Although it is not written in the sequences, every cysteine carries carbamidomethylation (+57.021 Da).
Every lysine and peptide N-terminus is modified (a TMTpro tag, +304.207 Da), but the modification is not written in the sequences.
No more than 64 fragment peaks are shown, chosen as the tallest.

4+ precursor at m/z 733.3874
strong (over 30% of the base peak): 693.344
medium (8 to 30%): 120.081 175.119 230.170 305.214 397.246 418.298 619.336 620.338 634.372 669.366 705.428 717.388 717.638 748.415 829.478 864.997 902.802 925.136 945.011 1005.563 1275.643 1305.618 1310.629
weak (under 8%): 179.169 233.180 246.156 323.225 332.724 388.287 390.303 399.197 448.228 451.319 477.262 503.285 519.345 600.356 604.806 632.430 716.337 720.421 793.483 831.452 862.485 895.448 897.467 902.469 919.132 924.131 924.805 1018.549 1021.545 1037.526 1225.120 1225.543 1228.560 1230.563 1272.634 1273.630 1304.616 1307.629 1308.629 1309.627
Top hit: ITDNM[Oxidation]FCAGYKPDEGKR
Estimated confidence: 99%
Alternative assignments: none in contention
Modifications: oxidation on M5
Calculated monoisotopic mass: 2929.5248 Da
Bonds covered: 12 of 16
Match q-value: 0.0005
From protein: Prothrombin (F2, P00734)
Location: 544-560
Organism: Homo sapiens
Order not shown by the fragments: G9-K11, P12-D13, G15-K16
Marked peaks: 397.246 y(4)(2+) | 748.415 b(4) | 717.388 precursor-64(4+) | 717.638 precursor-64(4+) isotope | 175.119 y(1) | 120.081 imm(F) | 418.298 b(1) | 634.372 b(3) | 864.997 y(10)(2+) | 305.214 tag ion | 1005.563 y(6) | 945.011 y(11)(2+) | 829.478 y(9)(2+) | 831.452 b(5)-64 | 895.448 b(5) | 793.483 y(4) | 1018.549 y(12)(2+) | 390.303 a(1) | 503.285 y(6)(2+) | 332.724 y(3)(2+) | 720.421 a(4) | 519.345 b(2)

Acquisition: The biological material was derived from Homo sapiens. Digestion enzyme: trypsin. Peptides were fragmented with HCD and the spectra were recorded on Orbitrap Exploris 480.